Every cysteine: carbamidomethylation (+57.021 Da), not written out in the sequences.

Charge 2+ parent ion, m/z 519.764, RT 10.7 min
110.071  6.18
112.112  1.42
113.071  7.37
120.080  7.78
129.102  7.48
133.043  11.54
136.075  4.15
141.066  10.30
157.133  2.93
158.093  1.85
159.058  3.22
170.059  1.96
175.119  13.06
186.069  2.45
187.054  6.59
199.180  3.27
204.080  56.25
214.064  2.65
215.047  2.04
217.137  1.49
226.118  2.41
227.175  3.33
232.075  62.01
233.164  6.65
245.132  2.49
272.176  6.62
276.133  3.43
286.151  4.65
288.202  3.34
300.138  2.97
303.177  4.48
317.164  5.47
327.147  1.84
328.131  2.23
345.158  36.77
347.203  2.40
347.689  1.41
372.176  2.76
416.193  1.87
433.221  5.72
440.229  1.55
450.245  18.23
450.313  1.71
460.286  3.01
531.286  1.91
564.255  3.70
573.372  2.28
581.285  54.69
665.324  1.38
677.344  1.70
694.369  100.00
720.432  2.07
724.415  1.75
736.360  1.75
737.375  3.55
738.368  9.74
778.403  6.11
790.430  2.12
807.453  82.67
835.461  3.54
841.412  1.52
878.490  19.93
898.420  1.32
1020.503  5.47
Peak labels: 120.080 -> immonium F, 133.043 -> a1, 158.093 -> y1-NH3, 175.119 -> y1, 199.180 -> int. IL-CO, 204.080 -> a2, 214.064 -> b2-H2O, 217.137 -> int. LM-CO, 227.175 -> int. IL, 232.075 -> b2, 245.132 -> int. LM, 276.133 -> int. FQ, 286.151 -> y2-NH3, 303.177 -> y2, 317.164 -> a3, 327.147 -> b3-H2O, 345.158 -> b3, 347.689 -> y5^2, 433.221 -> y3-NH3, 440.229 -> b4-H2O, 450.245 -> y3, 564.255 -> y4-NH3, 581.285 -> y4, 677.344 -> y5-NH3, 694.369 -> y5, 790.430 -> y6-NH3, 807.453 -> y6, 878.490 -> y7
Best match: CAILMFQR
Estimated confidence: 99%
Modifications: only the fixed ones | Theoretical neutral mass: 1037.5150 Da | Cleavages seen: 7 of 7 | Precursor neutral mass: 1037.513 Da | Stretches of unproven order: none

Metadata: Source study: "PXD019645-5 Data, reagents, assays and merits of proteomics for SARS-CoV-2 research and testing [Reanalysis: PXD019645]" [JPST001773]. Digestion of the proteins employed trypsin. For these measurements the instrument was Orbitrap Fusion Lumos.